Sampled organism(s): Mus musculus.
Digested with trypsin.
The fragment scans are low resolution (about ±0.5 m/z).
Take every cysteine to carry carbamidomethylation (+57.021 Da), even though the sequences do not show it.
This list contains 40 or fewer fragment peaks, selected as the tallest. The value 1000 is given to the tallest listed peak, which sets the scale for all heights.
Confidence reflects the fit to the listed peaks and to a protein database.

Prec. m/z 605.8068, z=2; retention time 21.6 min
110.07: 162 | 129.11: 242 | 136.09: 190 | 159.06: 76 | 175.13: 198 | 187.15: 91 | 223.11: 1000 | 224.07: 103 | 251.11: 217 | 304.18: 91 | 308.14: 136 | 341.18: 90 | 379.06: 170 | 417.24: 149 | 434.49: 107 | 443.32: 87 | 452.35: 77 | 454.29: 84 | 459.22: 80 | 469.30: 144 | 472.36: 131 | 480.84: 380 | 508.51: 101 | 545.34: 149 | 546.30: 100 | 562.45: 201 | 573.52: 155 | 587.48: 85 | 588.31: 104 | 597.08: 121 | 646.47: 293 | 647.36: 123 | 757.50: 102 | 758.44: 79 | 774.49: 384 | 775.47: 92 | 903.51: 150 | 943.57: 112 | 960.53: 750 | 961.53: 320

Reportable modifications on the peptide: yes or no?
No, there is none to report.

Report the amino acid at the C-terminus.
Arginine, i.e. R.

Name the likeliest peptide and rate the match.
* SYGEQTKIER (confidence 0.99)

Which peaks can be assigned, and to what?
175.13 → y1
304.18 → y2
417.24 → y3
545.34 → y4
646.47 → y5
774.49 → y6
903.51 → y7
452.35 → y7^2
960.53 → y8
480.84 → y8^2
562.45 → y9^2
251.11 → b2
308.14 → b3
454.29 → b8^2
223.11 → a2
597.08 → parent-18^2
136.09 → imm Y
647.36 → y5 iso1
775.47 → y6 iso1
961.53 → y8 iso1